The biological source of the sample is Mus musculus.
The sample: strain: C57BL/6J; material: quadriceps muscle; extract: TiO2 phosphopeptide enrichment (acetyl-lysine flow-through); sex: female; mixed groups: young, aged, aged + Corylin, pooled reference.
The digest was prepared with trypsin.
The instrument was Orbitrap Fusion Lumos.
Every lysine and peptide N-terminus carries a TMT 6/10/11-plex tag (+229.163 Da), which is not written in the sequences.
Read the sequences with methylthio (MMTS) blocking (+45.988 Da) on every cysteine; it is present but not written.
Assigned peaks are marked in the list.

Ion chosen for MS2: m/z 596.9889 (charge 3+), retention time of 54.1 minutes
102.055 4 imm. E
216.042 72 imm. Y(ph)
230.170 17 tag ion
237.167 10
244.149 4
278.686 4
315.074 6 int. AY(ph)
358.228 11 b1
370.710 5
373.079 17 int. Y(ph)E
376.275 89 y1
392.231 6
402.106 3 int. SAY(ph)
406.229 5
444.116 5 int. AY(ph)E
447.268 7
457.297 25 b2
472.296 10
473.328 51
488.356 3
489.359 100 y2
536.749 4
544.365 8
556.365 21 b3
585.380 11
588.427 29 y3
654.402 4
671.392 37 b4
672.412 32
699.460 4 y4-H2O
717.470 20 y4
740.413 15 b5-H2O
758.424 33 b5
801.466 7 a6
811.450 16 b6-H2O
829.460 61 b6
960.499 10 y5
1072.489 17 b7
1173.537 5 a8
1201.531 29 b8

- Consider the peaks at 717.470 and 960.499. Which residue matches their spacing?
  A gap of 243.029 fits tyrosine (Y) with phosphorylation, residue mass 243.030.

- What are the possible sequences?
  QVVDSAY(ph)EVIK, near certain, 98%

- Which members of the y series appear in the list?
  y1, y2, y3, y4 and y5.

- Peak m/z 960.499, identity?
  At m/z 960.499: y5, corresponding to the last 5 residues (YEVIK), charge 1+.

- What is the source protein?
  L-lactate dehydrogenase A chain (Ldha, P06151), residues 233 to 243.

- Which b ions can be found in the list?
  b1, b2, b3, b4, b5, b6, b7 and b8.